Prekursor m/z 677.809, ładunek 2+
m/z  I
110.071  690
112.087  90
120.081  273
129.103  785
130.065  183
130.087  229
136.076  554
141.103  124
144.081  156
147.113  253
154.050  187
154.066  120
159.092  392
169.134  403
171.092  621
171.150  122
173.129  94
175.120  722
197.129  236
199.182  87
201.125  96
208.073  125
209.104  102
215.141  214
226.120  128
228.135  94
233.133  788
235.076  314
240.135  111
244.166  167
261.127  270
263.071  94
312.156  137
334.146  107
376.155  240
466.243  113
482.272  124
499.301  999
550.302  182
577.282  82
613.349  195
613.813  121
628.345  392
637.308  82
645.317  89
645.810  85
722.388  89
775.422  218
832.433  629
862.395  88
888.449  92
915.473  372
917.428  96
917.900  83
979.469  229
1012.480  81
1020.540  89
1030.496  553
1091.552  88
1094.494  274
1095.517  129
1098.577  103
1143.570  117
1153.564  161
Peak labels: 175.120 y1, 499.301 y4, 628.345 y5, 832.433 y7, 979.469 y8, 1094.494 y9, 261.127 b2, 376.155 b3, 482.272 y4-NH3, 915.473 y8-CH4SO, 1030.496 y9-CH4SO, 197.129 b2-CH4SO, 312.156 b3-CH4SO, 233.133 a2, 645.810 parent-CH4SO++, 112.087 R-NH3 immonium, 120.081 F immonium
Sequences that fit:
- M(ox)LDM(ox)GFEPQVR	0.99
Mods: oxidation on M1 and oxidation on M4 | Chemical formula: C57H91N15O19S2 | Explained intensity: 42% | Cleavages seen: 6 of 10 | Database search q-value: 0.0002

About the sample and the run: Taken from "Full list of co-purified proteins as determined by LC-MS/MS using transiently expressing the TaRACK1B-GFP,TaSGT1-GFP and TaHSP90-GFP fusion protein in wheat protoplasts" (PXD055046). Sample organism: Triticum aestivum. GFP-tagged wheat proteins TaRACK1B, TaSGT1 and TaHSP90 were transiently expressed in wheat protoplasts and immunoprecipitated to identify their co-purifying interacting proteins by LC-MS/MS. Each run holds the pull-down of one bait protein. Conditions of this sample: material: protoplasts; genotype: transient expression of TaSGT1-GFP; treatment: bait TaSGT1-GFP; time: 16 h after transfection; extract: immunoprecipitation eluate. Digestion enzyme: trypsin. The fragments were produced by HCD.